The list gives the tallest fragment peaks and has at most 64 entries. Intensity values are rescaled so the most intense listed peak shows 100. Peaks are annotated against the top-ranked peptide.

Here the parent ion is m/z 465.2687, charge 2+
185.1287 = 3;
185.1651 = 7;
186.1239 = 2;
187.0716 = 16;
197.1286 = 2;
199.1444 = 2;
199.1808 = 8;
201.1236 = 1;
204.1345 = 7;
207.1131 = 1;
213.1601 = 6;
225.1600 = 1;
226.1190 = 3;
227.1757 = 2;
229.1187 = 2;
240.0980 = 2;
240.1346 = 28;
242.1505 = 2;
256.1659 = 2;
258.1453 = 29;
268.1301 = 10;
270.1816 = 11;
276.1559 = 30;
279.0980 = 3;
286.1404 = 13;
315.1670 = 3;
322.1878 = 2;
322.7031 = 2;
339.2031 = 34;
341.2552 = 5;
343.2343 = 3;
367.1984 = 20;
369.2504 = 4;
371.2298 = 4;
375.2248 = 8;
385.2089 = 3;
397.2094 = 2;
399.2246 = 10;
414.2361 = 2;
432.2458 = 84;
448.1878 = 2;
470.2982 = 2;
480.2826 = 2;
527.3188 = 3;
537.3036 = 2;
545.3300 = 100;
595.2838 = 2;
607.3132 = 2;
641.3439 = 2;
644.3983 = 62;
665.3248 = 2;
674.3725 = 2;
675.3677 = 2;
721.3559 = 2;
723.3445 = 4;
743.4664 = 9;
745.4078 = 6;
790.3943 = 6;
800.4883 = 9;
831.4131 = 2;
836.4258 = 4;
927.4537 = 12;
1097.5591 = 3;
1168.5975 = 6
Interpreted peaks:
  185.1651 internal-VL-CO
  187.0716 b(2)
  199.1444 internal-VV
  201.1236 internal-VE-CO
  213.1601 internal-VL
  229.1187 internal-VE
  256.1659 internal-GVV
  258.1453 a(3)
  268.1301 b(3)-H2O
  270.1816 internal-VLG
  276.1559 y(2)
  286.1404 b(3)
  322.7031 y(6)^2
  367.1984 b(4)-H2O
  369.2504 internal-GVVL
  375.2248 y(3)
  385.2089 b(4)
  399.2246 internal-LGVE
  414.2361 y(4)-H2O
  432.2458 y(4)
  480.2826 b(5)-H2O
  527.3188 y(5)-H2O
  537.3036 b(6)-H2O
  545.3300 y(5)
  644.3983 y(6)
  743.4664 y(7)
  800.4883 y(8)
Top candidate: EGVVLGVEK (0.99)
Elemental formula: C41H72N10O14
Theoretical neutral mass: 928.5229 Da
Share of listed intensity explained: 72%
Bond coverage: 7 of 8
Organism: Saccharomyces cerevisiae
Neutral mass: 928.523 Da
Residues the ladder does not order: E8-K9

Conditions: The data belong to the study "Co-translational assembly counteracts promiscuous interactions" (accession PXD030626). Material from Saccharomyces cerevisiae was analysed. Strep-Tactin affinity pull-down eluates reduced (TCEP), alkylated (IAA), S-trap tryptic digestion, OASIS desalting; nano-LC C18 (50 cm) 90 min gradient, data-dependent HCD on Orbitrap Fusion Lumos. Experimental condition: material: affinity pull-down eluate. Peptides were generated by digestion with trypsin. What were the spectra measured on? Orbitrap Fusion Lumos. Fragment m/z values are singly charged equivalents where a charge could be assigned, and as recorded otherwise.